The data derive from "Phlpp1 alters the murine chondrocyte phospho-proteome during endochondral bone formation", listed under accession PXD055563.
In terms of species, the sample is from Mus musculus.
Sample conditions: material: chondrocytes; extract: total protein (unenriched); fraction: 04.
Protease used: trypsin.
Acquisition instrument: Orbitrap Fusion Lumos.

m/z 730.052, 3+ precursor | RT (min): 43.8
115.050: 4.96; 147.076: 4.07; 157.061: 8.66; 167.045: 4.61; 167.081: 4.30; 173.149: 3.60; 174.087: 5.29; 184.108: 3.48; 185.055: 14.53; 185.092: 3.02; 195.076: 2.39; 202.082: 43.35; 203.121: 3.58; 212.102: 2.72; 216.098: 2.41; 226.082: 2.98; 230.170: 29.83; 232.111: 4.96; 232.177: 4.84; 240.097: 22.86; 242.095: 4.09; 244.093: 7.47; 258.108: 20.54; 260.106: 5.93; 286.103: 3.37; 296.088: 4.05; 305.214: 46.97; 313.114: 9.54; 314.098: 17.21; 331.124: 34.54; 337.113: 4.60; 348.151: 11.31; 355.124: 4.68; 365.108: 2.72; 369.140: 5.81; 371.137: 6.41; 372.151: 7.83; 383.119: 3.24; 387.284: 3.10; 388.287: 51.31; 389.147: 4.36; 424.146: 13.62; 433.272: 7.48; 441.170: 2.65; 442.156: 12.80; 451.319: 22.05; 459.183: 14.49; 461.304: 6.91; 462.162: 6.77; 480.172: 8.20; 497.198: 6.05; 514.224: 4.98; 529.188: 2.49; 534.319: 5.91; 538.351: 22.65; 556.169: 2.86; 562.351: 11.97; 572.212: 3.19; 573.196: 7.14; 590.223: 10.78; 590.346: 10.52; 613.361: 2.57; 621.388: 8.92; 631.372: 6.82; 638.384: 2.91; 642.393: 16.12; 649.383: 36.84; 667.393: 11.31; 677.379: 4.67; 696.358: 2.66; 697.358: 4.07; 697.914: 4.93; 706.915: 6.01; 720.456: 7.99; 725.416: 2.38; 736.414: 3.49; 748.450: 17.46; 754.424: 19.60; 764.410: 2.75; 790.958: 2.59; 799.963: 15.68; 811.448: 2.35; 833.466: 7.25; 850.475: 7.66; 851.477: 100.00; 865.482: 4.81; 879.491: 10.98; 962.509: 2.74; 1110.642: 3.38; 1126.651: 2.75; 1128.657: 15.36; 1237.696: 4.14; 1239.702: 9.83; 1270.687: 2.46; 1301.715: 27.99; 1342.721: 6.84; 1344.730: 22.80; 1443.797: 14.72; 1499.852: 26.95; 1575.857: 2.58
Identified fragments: 451.32 y1, 538.35 y2, 667.39 y3, 754.42 y4, 851.48 y5, 642.39 y6^2+, 706.92 y7^2+, 1499.85 y8, 799.96 y9^2+, 865.48 y10^2+, 202.08 b2, 331.12 b3, 459.18 b4, 590.22 b5, 649.38 y3-H2O, 736.41 y4-H2O, 833.47 y5-H2O, 697.91 y7-H2O^2+, 790.96 y9-H2O^2+, 185.06 b2-NH3, 313.11 b3-H2O, 314.10 b3-NH3, 441.17 b4-H2O, 442.16 b4-NH3, 572.21 b5-H2O, 573.20 b5-NH3, 174.09 a2, 167.08 int PS-H2O, 185.09 int PS, 216.10 int NE-CO, 226.08 int NE-H2O, 232.11 int QM-CO, 240.10 int EQ-H2O, 244.09 int NE, 258.11 int EQ, 260.11 int QM, 371.14 int EQM-H2O, 372.15 int NEQ, 389.15 int EQM, 562.35 int EK[TMTpro], 748.45 int VSEK[TMTpro], 305.21 intact tag
Putative peptide: SNEQMVSEK[TMTpro]PSESK[TMTpro] (prob. 99%)
Mods: a TMTpro tag on K9 and a TMTpro tag on K14; Molecular formula: C79[13C]14H156N20[15N]4O33S; Calculated mass: 2187.1338 Da; Bonds covered: 12 of 13; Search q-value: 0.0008; Organism: Mus musculus; Order not fixed by the main ion series: S1-N2